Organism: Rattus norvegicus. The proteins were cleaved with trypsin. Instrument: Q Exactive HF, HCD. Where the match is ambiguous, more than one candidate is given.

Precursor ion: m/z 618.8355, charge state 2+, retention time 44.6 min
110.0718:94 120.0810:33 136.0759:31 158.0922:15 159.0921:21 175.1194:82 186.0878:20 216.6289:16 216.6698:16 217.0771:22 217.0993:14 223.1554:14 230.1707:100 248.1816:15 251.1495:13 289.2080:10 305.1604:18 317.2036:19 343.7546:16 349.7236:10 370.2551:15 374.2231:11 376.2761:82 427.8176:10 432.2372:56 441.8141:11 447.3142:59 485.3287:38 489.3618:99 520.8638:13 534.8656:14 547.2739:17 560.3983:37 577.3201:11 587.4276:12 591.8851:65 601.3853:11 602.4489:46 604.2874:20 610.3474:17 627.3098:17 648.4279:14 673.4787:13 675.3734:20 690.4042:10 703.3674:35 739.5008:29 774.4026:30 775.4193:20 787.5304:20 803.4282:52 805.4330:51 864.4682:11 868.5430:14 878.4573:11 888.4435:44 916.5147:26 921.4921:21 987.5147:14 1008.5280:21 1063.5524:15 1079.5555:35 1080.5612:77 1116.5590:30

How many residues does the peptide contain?
Number of residues: 8.

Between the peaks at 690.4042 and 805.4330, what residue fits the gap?
A difference of 115.0288 is observed; it matches aspartate (D), residue mass 115.0269.

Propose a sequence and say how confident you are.
[+229.1629]-EAFIDWAR
Confidence: confident

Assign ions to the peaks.
Imm-F (120.0810); y1-NH3 (158.0922); Imm-W (159.0921); y1 (175.1194); tag ion (230.1707); y3 (432.2372); b3 (577.3201); b4 (690.4042); b5 (805.4330); y7 (878.4573)

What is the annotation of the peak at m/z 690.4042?
m/z: 690.4042 | Ion: b4 | Description: the first 4 residues (EAFI), charge 1+